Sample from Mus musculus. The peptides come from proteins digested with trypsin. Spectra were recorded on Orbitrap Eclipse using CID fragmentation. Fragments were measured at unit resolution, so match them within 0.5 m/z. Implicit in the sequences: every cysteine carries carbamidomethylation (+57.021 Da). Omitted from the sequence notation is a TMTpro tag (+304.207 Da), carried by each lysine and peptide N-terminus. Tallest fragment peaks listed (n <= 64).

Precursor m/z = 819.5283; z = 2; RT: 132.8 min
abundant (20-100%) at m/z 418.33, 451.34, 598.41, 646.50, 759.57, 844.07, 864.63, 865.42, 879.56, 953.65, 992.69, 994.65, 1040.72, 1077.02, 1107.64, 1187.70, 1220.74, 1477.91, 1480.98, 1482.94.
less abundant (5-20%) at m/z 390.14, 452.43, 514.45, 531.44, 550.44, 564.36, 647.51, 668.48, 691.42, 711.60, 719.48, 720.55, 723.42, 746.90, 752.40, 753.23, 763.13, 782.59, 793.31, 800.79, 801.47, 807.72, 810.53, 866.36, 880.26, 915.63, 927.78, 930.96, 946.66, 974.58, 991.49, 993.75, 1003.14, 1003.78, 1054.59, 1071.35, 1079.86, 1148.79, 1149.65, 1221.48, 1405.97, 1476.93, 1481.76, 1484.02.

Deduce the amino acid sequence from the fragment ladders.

Precursor m/z 819.5283, charge 2+, neutral mass 1637.042 Da.

In the y series, reading runs from the C-terminus and begins at water plus a proton (19.018):
y1 451.34: +432.32 = K(+304.21)
y2 598.41: +147.07 = F
y3 711.60: +113.19 = L/I
y4 782.59: +70.99 = A
y5 879.56: +96.97 = P
y6 992.69: +113.13 = L/I
y7 1107.64: +114.95 = D
y8 1220.74: +113.10 = L/I
Intact peptide (MH+) less the final y ion: 417.31 = L/I with the terminal +304.21

Stepping through the b ions from the N-terminus, beginning from a proton (1.007):
b1 418.33: +417.32 = L/I with the terminal +304.21
b2 531.44: +113.11 = L/I
b3 646.50: +115.06 = D
b4 759.57: +113.07 = L/I
b? 1040.72: +281.15 = an open gap
b? 1187.70: +146.98 = F
Step from the final b ion to the whole peptide (MH+ - H2O): 432.34 = K(+304.21)

The match is the peptide IIDLPALFK. Its calculated mass is 1637.041 Da. These steps cannot tell L from I.

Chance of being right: 0.99
Marked peaks:
ion	m/z
y5	879.56
b4	759.57
b3	646.50
y6	992.69
y1	451.34
y8	1220.74
b1	418.33
y7	1107.64
y2	598.41
b8	1187.70
b7	1040.72
b2	531.44
precursor-H2O^2	810.53
y3	711.60
y4	782.59
y6 iso1	993.75
y1 iso1	452.43
b3 iso1	647.51
b2-NH3	514.45